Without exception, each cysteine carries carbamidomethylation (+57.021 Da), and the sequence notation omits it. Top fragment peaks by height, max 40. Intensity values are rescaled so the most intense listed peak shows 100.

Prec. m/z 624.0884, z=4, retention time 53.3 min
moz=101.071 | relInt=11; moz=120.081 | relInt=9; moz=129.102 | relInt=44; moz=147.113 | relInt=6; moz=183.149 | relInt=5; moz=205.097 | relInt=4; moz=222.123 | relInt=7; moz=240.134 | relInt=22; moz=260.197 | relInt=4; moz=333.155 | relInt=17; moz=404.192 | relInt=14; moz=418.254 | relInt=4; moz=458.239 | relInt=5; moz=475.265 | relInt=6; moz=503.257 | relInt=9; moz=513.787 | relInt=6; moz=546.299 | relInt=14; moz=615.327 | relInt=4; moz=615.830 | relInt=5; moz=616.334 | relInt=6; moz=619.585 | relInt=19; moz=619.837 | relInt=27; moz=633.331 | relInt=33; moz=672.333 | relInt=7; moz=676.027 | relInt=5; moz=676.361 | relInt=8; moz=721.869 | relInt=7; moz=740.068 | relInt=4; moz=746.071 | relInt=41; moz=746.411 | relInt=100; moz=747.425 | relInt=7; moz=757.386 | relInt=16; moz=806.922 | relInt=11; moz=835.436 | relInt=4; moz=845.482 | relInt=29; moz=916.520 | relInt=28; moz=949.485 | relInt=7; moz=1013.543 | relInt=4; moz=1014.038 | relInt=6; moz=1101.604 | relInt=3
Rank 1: EKPLKGEVVAVGHGTKDEEMVLK, probability 90%
PTMs: none; Monoisotopic mass: 2492.3309 Da; Explained intensity: 65%; Order taken from the database: E1-K2, P3-L4, G6-V8, G12-V21
Fragment assignments: y1 147.11 | y2 260.20 | y12^2+ 672.33 | y13^2+ 721.87 | y14^2+ 757.39 | y15^2+ 806.92 | y18^2+ 949.49 | y18^3+ 633.33 | y19^2+ 1013.54 | y19^3+ 676.03 | y21^3+ 746.07 | y1-H2O 129.10 | b2-H2O 240.13 | p-H2O^4+ 619.59 | p-NH3^4+ 619.84 | y19^3+ iso1 676.36 | y21^3+ iso1 746.41 | y19^2+ iso1 1014.04

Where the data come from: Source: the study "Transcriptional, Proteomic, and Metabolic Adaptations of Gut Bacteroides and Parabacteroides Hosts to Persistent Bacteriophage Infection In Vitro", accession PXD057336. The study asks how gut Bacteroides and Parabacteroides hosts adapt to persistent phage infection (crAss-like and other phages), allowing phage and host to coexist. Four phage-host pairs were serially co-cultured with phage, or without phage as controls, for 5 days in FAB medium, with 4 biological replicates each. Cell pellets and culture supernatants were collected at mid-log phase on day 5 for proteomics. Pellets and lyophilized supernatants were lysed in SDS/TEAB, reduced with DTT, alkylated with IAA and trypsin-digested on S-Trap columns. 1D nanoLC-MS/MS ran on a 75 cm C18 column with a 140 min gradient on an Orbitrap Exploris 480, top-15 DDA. Digestion protease: trypsin. Which instrument and fragmentation? Orbitrap Exploris 480 and HCD.